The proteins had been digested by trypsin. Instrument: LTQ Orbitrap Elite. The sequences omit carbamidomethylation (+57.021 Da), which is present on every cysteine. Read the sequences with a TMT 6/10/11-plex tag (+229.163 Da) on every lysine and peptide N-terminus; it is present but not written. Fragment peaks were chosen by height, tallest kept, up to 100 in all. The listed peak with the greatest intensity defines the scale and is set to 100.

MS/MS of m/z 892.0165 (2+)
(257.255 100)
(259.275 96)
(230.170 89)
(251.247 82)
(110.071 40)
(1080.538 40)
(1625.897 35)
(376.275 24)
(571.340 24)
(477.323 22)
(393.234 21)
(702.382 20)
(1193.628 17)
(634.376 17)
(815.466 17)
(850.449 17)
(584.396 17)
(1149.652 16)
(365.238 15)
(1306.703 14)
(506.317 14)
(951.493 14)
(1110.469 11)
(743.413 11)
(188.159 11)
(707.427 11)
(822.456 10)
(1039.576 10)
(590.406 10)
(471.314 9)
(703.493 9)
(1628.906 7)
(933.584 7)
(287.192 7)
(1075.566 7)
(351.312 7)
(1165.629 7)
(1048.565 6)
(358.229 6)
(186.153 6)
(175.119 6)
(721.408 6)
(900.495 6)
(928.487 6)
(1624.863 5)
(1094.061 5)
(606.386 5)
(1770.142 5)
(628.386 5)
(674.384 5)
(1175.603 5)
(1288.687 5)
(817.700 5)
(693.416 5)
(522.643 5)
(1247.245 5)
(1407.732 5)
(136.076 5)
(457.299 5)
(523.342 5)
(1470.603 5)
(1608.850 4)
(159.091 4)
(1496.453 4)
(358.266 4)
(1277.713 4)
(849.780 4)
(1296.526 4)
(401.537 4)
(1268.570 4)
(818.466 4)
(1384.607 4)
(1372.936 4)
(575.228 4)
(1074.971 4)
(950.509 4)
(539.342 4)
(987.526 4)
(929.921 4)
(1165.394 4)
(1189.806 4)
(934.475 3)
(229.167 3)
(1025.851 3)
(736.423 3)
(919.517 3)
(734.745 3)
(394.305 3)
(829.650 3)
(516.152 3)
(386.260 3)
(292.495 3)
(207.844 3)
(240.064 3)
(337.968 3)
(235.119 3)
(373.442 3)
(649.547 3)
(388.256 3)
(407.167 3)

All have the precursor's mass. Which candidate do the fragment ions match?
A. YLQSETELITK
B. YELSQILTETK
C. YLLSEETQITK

The answer is A, YLQSETELITK. b and y ions matched: 16 for A, 8 for B and 9 for C.

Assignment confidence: firm, 99%
Assigned peaks: 376.275 [y1 +K]; 477.323 [y2 +T]; 590.406 [y3 +I]; 703.493 [y4 +L]; 933.584 [y6 +TE]; 1149.652 [y8 +SE]; 1277.713 [y9 +Q]; 393.234 [b1 +Y]; 506.317 [b2 +L]; 634.376 [b3 +Q]; 721.408 [b4 +S]; 850.449 [b5 +E]; 951.493 [b6 +T]; 1080.538 [b7 +E]; 1193.628 [b8 +L]; 1306.703 [b9 +I]; 358.266 [y1-H2O]; 934.475 [b6-NH3]; 1175.603 [b8-H2O]; 1288.687 [b9-H2O]; 365.238 [a1]; 606.386 [a3]; 693.416 [a4]; 822.456 [a5]; 1165.629 [a8]; 136.076 [Imm-Y]; 230.170 [cleaved tag]